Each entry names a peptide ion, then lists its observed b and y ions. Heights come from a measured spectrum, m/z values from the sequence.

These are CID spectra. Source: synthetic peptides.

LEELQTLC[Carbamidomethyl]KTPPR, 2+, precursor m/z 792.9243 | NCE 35
243.134=9 <b2+>; 272.172=7 <y2+>; 369.224=100 <y3+>; 372.177=24 <b3+>; 379.703=1 <y6++>; 436.245=5 <y7++>;
470.272=55 <y4+>; 485.261=11 <b4+>; 558.292=3 <b9++>; 598.367=36 <y5+>; 607.340=34 <y10++>; 613.319=7 <b5+>;
657.342=2 <b11++>; 671.861=42 <y11++>; 705.869=4 <b12++>; 714.367=10 <b6+>; 736.382=23 <y12++>; 758.398=70 <y6+>;
827.451=10 <b7+>; 871.482=42 <y7+>; 972.530=81 <y8+>; 987.482=25 <b8+>; 1100.588=43 <y9+>; 1115.577=13 <b9+>;
1213.672=10 <y10+>; 1216.624=75 <b10+>; 1313.677=2 <b11+>; 1342.715=7 <y11+>; 1410.730=3 <b12+>

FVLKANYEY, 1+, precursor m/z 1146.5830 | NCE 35
360.228=6 <b3+>; 474.187=3 <y3+>; 488.323=16 <b4+>; 559.360=41 <b5+>; 588.230=7 <y4+>; 659.267=2 <y5+>;
673.403=38 <b6+>; 787.362=60 <y6+>; 836.466=91 <b7+>; 900.446=68 <y7+>; 965.509=100 <b8+>; 999.515=2 <y8+>

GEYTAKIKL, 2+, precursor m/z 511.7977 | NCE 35
187.071=14 <b2+>; 251.192=2 <y4++>; 260.197=14 <y2+>; 337.234=2 <y6++>; 350.135=9 <b3+>; 373.281=7 <y3+>;
382.203=1 <b7++>; 418.766=100 <y7++>; 446.250=16 <b8++>; 451.182=10 <b4+>; 483.287=3 <y8++>; 501.376=13 <y4+>;
522.219=4 <b5+>; 572.413=29 <y5+>; 650.314=3 <b6+>; 673.461=43 <y6+>; 763.398=38 <b7+>; 836.524=28 <y7+>;
891.493=8 <b8+>

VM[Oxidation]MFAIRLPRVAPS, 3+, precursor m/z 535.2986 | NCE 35
203.103=4 <y2+>; 247.111=6 <b2+>; 265.158=1 <y5++>; 274.140=1 <y3+>; 313.685=1 <y6++>; 370.227=1 <y7++>;
373.208=1 <y4+>; 378.152=3 <b3+>; 433.225=3 <b7++>; 448.277=3 <y8++>; 489.767=3 <b8++>; 504.819=6 <y9++>;
525.220=1 <b4+>; 529.309=1 <y5+>; 538.293=1 <b9++>; 540.338=2 <y10++>; 596.257=1 <b5+>; 613.872=20 <y11++>;
616.344=1 <b10++>; 626.362=4 <y6+>; 665.878=1 <b11++>; 679.392=100 <y12++>; 701.396=23 <b12++>; 739.446=1 <y7+>;
749.923=4 <b13++>; 752.910=44 <y13++>; 865.442=1 <b7+>; 895.547=1 <y8+>; 978.526=1 <b8+>; 1008.631=1 <y9+>;
1075.579=1 <b9+>

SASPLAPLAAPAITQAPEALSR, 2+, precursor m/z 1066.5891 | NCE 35
343.161=1 <b4+>; 375.235=1 <y3+>; 446.272=2 <y4+>; 456.245=1 <b5+>; 527.282=15 <b6+>; 575.315=1 <y5+>;
578.820=1 <y11++>; 624.335=1 <b7+>; 627.346=1 <y12++>; 662.865=1 <y13++>; 672.367=22 <y6+>; 698.383=1 <y14++>;
737.419=5 <b8+>; 743.405=11 <y7+>; 754.925=1 <y15++>; 808.456=14 <b9+>; 871.463=4 <y8+>; 879.493=37 <b10+>;
895.512=1 <y18++>; 972.511=19 <y9+>; 976.546=1 <b11+>; 1047.583=3 <b12+>; 1085.595=4 <y10+>; 1156.632=2 <y11+>;
1160.667=11 <b13+>; 1253.685=100 <y12+>; 1261.715=3 <b14+>; 1324.722=39 <y13+>; 1389.774=5 <b15+>; 1395.759=16 <y14+>;
1460.811=12 <b16+>; 1508.843=2 <y15+>; 1557.864=1 <b17+>; 1605.896=79 <y16+>; 1676.933=4 <y17+>; 1686.906=1 <b18+>;
1757.943=1 <b19+>; 1790.017=1 <y18+>; 1871.027=2 <b20+>; 1887.070=1 <y19+>; 1958.059=1 <b21+>

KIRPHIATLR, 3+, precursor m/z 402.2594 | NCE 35
121.597=1 <b2++>; 144.605=1 <y2++>; 175.119=6 <y1+>; 195.129=1 <y3++>; 230.648=1 <y4++>; 242.186=1 <b2+>;
248.174=1 <b4++>; 287.190=14 <y5++>; 288.203=3 <y2+>; 316.703=13 <b5++>; 355.719=1 <y6++>; 373.245=15 <b6++>;
389.251=22 <y3+>; 398.287=1 <b3+>; 404.245=1 <y7++>; 408.764=1 <b7++>; 459.288=2 <b8++>; 460.288=60 <y4+>;
482.296=26 <y8++>; 495.340=1 <b4+>; 515.830=5 <b9++>; 538.838=100 <y9++>; 573.372=17 <y5+>; 632.399=6 <b5+>;
710.431=1 <y6+>; 807.484=1 <y7+>; 816.520=1 <b7+>; 917.568=1 <b8+>; 1030.652=1 <b9+>

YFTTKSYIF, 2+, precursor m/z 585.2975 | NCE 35
166.086=7 <y1+>; 279.170=13 <y2+>; 311.139=38 <b2+>; 329.184=1 <y5++>; 412.187=13 <b3+>; 430.232=3 <y7++>;
442.234=1 <y3+>; 446.216=3 <b7++>; 502.758=35 <b8++>; 513.234=3 <b4+>; 529.266=4 <y4+>; 641.329=4 <b5+>;
657.361=6 <y5+>; 728.361=2 <b6+>; 758.408=15 <y6+>; 859.456=100 <y7+>; 891.425=22 <b7+>; 1004.509=62 <b8+>;
1006.524=4 <y8+>

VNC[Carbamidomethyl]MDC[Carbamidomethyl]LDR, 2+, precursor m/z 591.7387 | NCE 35
175.119=5 <y1+>; 214.119=21 <b2+>; 282.134=1 <y4++>; 290.146=21 <y2+>; 374.149=35 <b3+>; 403.230=14 <y3+>;
405.168=1 <y6++>; 485.183=47 <y7++>; 505.190=12 <b4+>; 542.204=46 <y8++>; 563.261=49 <y4+>; 620.217=21 <b5+>;
678.288=77 <y5+>; 780.247=3 <b6+>; 809.328=71 <y6+>; 893.331=7 <b7+>; 969.359=100 <y7+>; 1008.358=9 <b8+>;
1083.402=5 <y8+>

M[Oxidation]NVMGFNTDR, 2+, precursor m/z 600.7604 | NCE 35
175.119=3 <y1+>; 262.086=25 <b2+>; 290.146=2 <y2+>; 355.167=1 <y6++>; 361.154=51 <b3+>; 391.194=6 <y3+>;
470.221=6 <y8++>; 492.194=22 <b4+>; 505.237=18 <y4+>; 527.243=6 <y9++>; 549.216=4 <b5+>; 652.305=11 <y5+>;
696.284=5 <b6+>; 709.326=65 <y6+>; 810.327=3 <b7+>; 840.367=100 <y7+>; 911.375=3 <b8+>; 939.435=24 <y8+>;
1026.402=5 <b9+>; 1053.478=11 <y9+>

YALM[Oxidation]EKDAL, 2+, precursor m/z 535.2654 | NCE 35
203.139=8 <y2+>; 235.108=42 <b2+>; 318.166=2 <y3+>; 348.192=13 <b3+>; 361.673=1 <y6++>; 376.686=1 <b6++>;
418.215=100 <y7++>; 434.199=14 <b7++>; 446.261=14 <y4+>; 453.734=5 <y8++>; 469.718=88 <b8++>; 495.227=25 <b4+>;
575.304=28 <y5+>; 624.270=12 <b5+>; 722.339=52 <y6+>; 752.365=12 <b6+>; 835.423=63 <y7+>; 867.392=17 <b7+>;
906.460=9 <y8+>; 938.429=70 <b8+>

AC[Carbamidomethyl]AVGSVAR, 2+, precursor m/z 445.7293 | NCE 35
175.119=46 <y1+>; 232.075=38 <b2+>; 245.143=10 <y5++>; 246.156=12 <y2+>; 303.112=43 <b3+>; 330.195=2 <y7++>;
345.224=10 <y3+>; 402.181=47 <b4+>; 410.211=51 <y8++>; 432.257=13 <y4+>; 459.202=4 <b5+>; 489.278=93 <y5+>;
546.234=3 <b6+>; 588.346=57 <y6+>; 645.302=2 <b7+>; 659.383=100 <y7+>; 716.340=3 <b8+>; 819.414=1 <y8+>

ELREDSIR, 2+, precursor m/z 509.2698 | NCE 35
175.119=8 <y1+>; 243.134=1 <b2+>; 264.642=1 <b4++>; 288.203=2 <y2+>; 310.156=1 <y5++>; 322.156=1 <b5++>;
365.672=1 <b6++>; 375.235=38 <y3+>; 388.206=2 <y6++>; 399.235=3 <b3+>; 422.214=1 <b7++>; 444.749=100 <y7++>;
490.262=7 <y4+>; 528.278=2 <b4+>; 619.305=8 <y5+>; 643.305=32 <b5+>; 730.337=5 <b6+>; 775.406=1 <y6+>;
843.421=9 <b7+>; 888.490=1 <y7+>